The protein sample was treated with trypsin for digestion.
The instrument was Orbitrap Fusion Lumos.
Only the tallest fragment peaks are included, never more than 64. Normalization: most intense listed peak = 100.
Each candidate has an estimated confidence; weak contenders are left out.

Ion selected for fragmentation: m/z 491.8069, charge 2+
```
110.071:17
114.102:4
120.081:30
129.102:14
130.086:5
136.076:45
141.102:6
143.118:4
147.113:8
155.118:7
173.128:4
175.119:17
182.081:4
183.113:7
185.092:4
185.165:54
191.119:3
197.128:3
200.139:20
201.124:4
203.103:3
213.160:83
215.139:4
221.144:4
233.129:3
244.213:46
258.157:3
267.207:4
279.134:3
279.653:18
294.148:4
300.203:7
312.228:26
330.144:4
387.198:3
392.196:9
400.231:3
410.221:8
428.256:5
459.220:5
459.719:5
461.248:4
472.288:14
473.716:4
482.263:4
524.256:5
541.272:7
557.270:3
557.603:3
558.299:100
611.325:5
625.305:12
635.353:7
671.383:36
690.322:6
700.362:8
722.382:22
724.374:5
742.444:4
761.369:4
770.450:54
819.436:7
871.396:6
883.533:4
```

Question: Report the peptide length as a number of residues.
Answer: 9 residues long.

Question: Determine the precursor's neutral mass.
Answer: That works out to 981.599 Da: (m/z − 1.00728) × 2.

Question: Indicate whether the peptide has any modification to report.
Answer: No reportable modification.

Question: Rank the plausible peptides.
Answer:
#1 VLVLPASQR - 99%

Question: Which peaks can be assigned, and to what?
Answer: 558.299 y5 | 213.160 b2 | 185.165 a2 | 770.450 y7 | 671.383 y6 | 312.228 b3 | 279.653 y5++ | 175.119 y1 | 541.272 y5-NH3 | 883.533 y8 | 461.248 y4

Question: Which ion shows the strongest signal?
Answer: The ion at m/z 558.299 is y5, corresponding to the last 5 residues (PASQR), charge 1+.